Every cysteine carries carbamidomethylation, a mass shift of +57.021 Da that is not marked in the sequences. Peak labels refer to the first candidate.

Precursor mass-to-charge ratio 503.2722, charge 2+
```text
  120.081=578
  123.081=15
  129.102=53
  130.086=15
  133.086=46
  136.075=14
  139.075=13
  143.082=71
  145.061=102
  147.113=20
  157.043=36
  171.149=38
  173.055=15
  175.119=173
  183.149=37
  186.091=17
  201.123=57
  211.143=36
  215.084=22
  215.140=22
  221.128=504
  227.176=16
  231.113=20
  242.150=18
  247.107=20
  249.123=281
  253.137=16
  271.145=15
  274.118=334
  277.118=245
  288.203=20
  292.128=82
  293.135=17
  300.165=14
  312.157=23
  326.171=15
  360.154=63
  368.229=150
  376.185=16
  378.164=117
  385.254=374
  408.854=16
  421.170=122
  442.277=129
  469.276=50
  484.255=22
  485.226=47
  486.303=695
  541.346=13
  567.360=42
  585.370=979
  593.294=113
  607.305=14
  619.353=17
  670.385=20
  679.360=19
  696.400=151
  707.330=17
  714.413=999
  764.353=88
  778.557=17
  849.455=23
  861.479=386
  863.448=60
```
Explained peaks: {"175.119": "y_1", "288.203": "y_2", "385.254": "y_3", "486.303": "y_4", "585.370": "y_5", "714.413": "y_6", "861.479": "y_7", "145.061": "b_1", "292.128": "b_2", "421.170": "b_3", "368.229": "y_3-NH3", "469.276": "y_4-NH3", "567.360": "y_5-H2O", "696.400": "y_6-H2O", "274.118": "b_2-H2O", "183.149": "PI-CO internal", "201.123": "VT internal", "211.143": "PI internal", "249.123": "FE-CO internal", "277.118": "FE internal", "376.185": "FEV internal", "120.081": "imm(F)"}
Ranked matches:
#1 [+43.0058]-TFEVTPIR, probability 99%
Chemical formula: C45H72N12O14 | Theoretical neutral mass: 1004.5291 Da | Error: +0.7 ppm | Protein's organism: Homo sapiens | Order taken from the database: none

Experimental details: The sample was taken from Homo sapiens. Experimental condition: run type: fraction series; strain: HEK293; material: cells; fraction: 04. Cleavage enzyme: trypsin. Fragmentation used: HCD.